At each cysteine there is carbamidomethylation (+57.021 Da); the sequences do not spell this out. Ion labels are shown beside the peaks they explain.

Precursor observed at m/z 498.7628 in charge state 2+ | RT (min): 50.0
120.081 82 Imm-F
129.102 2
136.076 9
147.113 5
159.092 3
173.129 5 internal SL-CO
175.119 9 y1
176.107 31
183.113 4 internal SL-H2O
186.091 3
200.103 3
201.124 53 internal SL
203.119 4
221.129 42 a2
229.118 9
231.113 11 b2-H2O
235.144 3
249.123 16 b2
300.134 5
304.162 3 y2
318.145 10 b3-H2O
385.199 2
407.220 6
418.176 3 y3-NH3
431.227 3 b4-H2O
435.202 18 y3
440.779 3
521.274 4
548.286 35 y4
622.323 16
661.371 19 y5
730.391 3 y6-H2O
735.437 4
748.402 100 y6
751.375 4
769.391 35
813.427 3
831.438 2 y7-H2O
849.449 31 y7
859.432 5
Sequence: FTSLLMER
Estimated confidence: 0.99
Elemental formula: C44H73N11O13S; Monoisotopic mass: 995.5110 Da; Cleavages seen: 7 of 7; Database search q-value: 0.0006; Observed mass: 995.511 Da; Residues whose order the peaks leave open: none

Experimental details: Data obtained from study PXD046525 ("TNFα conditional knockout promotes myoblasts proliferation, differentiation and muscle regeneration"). Organism: Mus musculus. Experimental condition: material: primary myoblasts; genotype: floxed control (Tnf flox); time: 2 days differentiation; extract: cytoplasmic protein fraction. Digestion was done with trypsin. Recorded with HCD fragmentation (instrument: Orbitrap Exploris 480).